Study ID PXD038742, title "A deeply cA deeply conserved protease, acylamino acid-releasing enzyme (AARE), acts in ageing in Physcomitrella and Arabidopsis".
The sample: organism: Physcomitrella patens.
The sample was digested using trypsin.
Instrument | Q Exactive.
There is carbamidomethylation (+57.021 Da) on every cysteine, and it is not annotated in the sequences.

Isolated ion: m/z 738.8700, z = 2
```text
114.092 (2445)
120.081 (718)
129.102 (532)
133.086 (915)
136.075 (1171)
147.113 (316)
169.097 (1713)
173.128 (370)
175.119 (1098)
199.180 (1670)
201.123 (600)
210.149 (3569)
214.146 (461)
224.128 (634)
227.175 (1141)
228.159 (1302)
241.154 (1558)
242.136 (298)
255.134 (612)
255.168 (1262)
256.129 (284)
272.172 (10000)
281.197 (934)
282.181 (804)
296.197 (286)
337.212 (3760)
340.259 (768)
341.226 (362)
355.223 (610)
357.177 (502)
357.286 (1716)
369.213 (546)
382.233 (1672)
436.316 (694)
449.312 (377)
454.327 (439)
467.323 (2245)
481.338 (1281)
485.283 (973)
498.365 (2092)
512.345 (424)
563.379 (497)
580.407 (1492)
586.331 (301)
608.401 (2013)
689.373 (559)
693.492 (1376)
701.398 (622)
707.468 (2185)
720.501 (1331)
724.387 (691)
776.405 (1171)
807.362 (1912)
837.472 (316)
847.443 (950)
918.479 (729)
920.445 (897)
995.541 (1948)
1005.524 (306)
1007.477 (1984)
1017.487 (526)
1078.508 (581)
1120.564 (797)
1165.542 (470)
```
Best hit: TSPALSLGTFDDPR - fairly high, 90%
Chemical formula: C64H101N17O23 | Mass error: -0.1 ppm | Share of listed intensity explained: 25% | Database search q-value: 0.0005 | Source protein: Uncharacterized protein (LOC112278946, A9TVK0) | Order not fixed by the main ion series: T1-A4, G8-D12
Annotation: 120.081 imm F, 175.119 y1, 256.129 int(SPA), 272.172 y2, 282.181 int(PAL), 357.177 b4, 369.213 int(SPAL), 807.362 y7, 920.445 y8, 1007.477 y9, 1120.564 y10